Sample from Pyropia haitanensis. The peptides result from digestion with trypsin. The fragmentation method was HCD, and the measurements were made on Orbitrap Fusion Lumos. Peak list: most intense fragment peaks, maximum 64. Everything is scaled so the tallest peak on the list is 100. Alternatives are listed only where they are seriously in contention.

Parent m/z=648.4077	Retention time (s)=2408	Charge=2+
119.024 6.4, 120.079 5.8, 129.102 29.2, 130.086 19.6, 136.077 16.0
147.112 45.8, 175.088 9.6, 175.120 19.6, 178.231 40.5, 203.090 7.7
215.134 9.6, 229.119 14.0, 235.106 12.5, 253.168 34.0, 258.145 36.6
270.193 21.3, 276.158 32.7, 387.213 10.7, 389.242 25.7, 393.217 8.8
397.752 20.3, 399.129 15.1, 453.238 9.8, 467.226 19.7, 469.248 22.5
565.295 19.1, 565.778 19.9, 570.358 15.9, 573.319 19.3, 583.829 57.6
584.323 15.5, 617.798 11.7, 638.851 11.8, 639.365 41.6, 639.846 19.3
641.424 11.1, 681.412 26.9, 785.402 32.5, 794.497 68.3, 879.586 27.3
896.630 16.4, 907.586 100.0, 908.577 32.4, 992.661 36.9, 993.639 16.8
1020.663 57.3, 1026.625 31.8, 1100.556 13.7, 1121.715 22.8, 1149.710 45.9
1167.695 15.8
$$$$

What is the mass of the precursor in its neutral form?
The calculation (m/z − 1.00728) × 2 returns 1294.801 Da.

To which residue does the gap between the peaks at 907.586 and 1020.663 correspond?
A residue mass of 113.084, that of leucine or isoleucine (L/I), matches the observed gap of 113.077.

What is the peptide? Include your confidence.
1) LRPSVAGLLLEK - very strong

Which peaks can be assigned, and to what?
129.102: y1-H2O
130.086: y1-NH3
147.112: y1
253.168: b2-NH3
258.145: y2-H2O
270.193: b2
276.158: y2
389.242: y3
397.752: b8++
681.412: b7
794.497: b8
879.586: a9
907.586: b9
1020.663: b10
1026.625: y10
1121.715: a11
1149.710: b11